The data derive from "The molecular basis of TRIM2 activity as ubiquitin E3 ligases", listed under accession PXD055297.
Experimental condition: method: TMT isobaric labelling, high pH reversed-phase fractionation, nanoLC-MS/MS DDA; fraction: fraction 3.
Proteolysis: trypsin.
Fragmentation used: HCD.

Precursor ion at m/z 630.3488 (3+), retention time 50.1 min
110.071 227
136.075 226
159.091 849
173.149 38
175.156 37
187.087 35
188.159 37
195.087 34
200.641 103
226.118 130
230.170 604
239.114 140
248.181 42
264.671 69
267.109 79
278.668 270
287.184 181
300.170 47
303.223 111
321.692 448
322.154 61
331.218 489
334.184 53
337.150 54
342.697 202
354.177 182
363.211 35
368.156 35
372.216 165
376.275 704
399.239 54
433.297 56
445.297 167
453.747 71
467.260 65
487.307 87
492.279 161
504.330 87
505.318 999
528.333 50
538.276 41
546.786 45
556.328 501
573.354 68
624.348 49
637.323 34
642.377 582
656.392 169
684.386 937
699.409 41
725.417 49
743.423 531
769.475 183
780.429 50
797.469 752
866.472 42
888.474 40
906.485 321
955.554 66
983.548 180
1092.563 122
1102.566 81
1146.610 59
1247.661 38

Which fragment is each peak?
110.071 is Imm-H; 136.075 is Imm-Y; 159.091 is Imm-W; 226.118 is int(PQ); 230.170 is cleaved tag; 239.114 is int(TH); 267.109 is int(HE); 300.170 is int(LW); 303.223 is a1; 321.692 is y3++; 331.218 is b1; 354.177 is int(PQQ); 363.211 is y4-H2O++; 368.156 is int(THE); 372.216 is y4++; 376.275 is y1; 453.747 is y5++; 467.260 is int(PQQL); 487.307 is y2-H2O; 505.318 is y2; 528.333 is a3; 538.276 is y6-NH3++; 546.786 is y6++; 556.328 is b3; 624.348 is precursor-H2O+++; 642.377 is y3; 656.392 is a4; 684.386 is b4; 725.417 is y4-H2O; 743.423 is y4; 769.475 is a5; 797.469 is b5; 888.474 is y5-H2O; 906.485 is y5; 955.554 is a6; 983.548 is b6; 1092.563 is y6; 1146.610 is b7; 1247.661 is b8

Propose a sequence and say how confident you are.
(+229.16)-TPQQLWYTHEK(+229.16)
P(correct): 99%
Alternative assignments: none close